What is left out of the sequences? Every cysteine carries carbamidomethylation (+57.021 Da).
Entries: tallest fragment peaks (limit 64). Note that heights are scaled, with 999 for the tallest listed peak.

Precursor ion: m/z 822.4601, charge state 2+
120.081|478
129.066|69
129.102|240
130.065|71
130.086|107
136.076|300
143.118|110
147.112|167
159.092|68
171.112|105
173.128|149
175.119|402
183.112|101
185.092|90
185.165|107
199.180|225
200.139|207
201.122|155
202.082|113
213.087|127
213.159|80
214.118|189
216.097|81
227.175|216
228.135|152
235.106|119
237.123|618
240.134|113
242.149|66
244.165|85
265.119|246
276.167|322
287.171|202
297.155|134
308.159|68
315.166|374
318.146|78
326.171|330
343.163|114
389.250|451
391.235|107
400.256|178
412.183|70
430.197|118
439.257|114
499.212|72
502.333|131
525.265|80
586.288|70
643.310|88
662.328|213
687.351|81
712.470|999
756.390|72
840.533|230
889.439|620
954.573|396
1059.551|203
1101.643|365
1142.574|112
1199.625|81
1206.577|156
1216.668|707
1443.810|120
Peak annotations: {"712.470": "y6", "1216.668": "y10", "120.081": "imm F", "389.250": "y3", "175.119": "y1", "954.573": "y8", "315.166": "b4", "1101.643": "y9", "276.167": "y2", "840.533": "y7", "199.180": "int LI-28", "227.175": "int LI", "287.171": "a4", "201.122": "b2", "228.135": "int GGI", "173.128": "a2", "297.155": "b4-18", "502.333": "y4", "343.163": "int GGID", "240.134": "b3-18", "202.082": "int SGG", "1142.574": "b11", "143.118": "int GI-28", "171.112": "int GI", "183.112": "b2-18", "525.265": "b6-18"}
Possible peptides:
1) LSGGIDFNQPLIITR | confident
Formula: C74H122N20O22; Precursor error: +0.8 ppm; Bond coverage: 11 of 14; Species: Taeniopygia guttata; Order taken from the database: L1-S2, P10-L11

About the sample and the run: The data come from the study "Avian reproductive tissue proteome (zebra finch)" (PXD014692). The sample originates from Taeniopygia guttata. Conditions of this sample: run type: fraction series; extract: RIPA buffer protein extract, SDS-PAGE in-gel tryptic digest. Protease for the digest: trypsin. Spectra were recorded on Q Exactive using HCD fragmentation.